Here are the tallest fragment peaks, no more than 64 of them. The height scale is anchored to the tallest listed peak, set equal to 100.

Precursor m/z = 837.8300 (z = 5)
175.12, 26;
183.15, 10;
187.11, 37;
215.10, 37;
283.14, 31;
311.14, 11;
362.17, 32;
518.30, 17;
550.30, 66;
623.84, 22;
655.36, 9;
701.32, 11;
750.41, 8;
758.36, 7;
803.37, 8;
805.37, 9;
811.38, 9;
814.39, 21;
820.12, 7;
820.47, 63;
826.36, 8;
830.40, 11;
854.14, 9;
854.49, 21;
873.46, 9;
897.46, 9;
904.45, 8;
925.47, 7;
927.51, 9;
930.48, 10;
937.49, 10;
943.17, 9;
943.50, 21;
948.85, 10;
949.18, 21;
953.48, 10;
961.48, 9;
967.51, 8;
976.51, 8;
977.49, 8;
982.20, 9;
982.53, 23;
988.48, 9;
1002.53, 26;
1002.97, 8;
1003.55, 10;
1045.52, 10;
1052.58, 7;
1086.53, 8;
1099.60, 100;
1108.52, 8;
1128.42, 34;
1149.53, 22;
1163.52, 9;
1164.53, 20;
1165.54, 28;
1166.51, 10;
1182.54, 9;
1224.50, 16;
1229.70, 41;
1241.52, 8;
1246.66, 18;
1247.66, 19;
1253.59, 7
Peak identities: 175.12: y1 | 518.30: y4 | 655.36: y5 | 1002.53: y8 | 1099.60: y9 | 550.30: y9(2+) | 1246.66: y10 | 623.84: y10(2+) | 1229.70: y20(2+) | 820.12: y20(3+) | 948.85: y24(3+) | 311.14: b2 | 1128.42: b9 | 1241.52: b10 | 1224.50: b10-NH3 | 283.14: a2 | 949.18: y24(3+) isotope | 1247.66: y10 isotope
Proposed sequence: FYTEDGNWDLVGNNTPIFFIRDPILFPSFIHSQKR at M+1
Match confidence: 0.85
Alternative assignments: another sequence or form (0.15)
Chemical formula: C197H283N49O53 | Share of listed intensity explained: 43% | Bond coverage: 11 of 34 | Source protein: Catalase (CAT, P04040) | Position in protein: 136-170 | Organism: Homo sapiens | Precursor neutral mass: 4184.114 Da (M+1 peak) | Order not fixed by the main ion series: F1-Y2, T3-D9, G12-T15, P16-L25, S28-I30, S32-K34

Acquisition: The sample material stems from Homo sapiens. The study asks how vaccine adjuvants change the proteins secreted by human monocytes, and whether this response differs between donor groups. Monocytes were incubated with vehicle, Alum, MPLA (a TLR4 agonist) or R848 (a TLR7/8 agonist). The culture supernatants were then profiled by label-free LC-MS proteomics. Recorded for this sample: material: monocyte culture supernatant (secretome); method: SDS-PAGE in-gel digest, nanoLC-MS/MS Q Exactive HCD, label-free. Protein digestion was performed with trypsin. Ions fragmented via HCD.